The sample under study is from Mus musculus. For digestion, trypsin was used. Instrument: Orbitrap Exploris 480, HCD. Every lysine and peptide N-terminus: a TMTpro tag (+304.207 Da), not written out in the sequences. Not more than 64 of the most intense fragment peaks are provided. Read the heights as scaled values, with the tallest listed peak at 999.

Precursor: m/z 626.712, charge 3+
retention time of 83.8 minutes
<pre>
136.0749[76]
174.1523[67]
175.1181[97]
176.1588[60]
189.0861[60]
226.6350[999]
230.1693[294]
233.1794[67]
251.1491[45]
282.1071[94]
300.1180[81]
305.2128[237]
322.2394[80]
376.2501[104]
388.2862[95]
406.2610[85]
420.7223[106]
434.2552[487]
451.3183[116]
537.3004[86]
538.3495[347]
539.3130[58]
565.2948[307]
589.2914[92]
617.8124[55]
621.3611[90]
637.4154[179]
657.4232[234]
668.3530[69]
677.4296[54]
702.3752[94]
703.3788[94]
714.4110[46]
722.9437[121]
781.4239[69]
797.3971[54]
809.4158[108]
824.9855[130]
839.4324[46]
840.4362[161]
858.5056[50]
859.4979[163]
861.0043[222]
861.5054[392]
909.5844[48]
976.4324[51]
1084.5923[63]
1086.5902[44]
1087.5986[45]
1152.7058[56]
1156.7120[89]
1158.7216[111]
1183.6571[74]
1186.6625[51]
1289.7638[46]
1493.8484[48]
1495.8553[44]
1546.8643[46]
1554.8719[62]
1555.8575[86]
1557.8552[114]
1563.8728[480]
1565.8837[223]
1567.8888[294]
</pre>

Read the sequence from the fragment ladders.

Converting the precursor at m/z 626.712 (3+) to neutral mass gives 1877.114 Da.

Series: y; read from: C-terminus; start: water plus a proton (19.018):
y1 451.3183: +432.3005 = K(+304.21)
y2 538.3495: +87.0312 = S
y3 637.4154: +99.0659 = V
Remaining mass between the last y ion and MH+: 1240.71 = residues not identified by this step

b ions read from the N-terminal end; the starting point is a proton (1.007):
b1 434.2552: +433.2479 = E with the terminal +304.21
b2 565.2948: +131.0396 = M
b4 809.4158: +244.1210 = possibly F + P, or L/I + M

Across the two ladders, b 809.4158 to the complement of y 637.4154: 432.30 = K(+304.21)

From these steps alone: EM[gap 244.1210]KVSK.

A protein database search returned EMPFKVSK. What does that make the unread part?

- PF: calculated 244.121, observed 244.1210
Total: 1877.127 Da calculated, 1877.114 Da from the precursor.

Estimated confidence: secure
Marked peaks: 305.2128 (intact tag) | 406.2610 (a(1)) | 434.2552 (b(1)) | 451.3183 (y(1)) | 537.3004 (a(2)) | 538.3495 (y(2)) | 565.2948 (b(2)) | 621.3611 (b(5)++) | 637.4154 (y(3)) | 657.4232 (y(6)++) | 677.4296 (PFK internal) | 714.4110 (b(7)++) | 722.9437 (y(7)++) | 781.4239 (a(4)) | 809.4158 (b(4))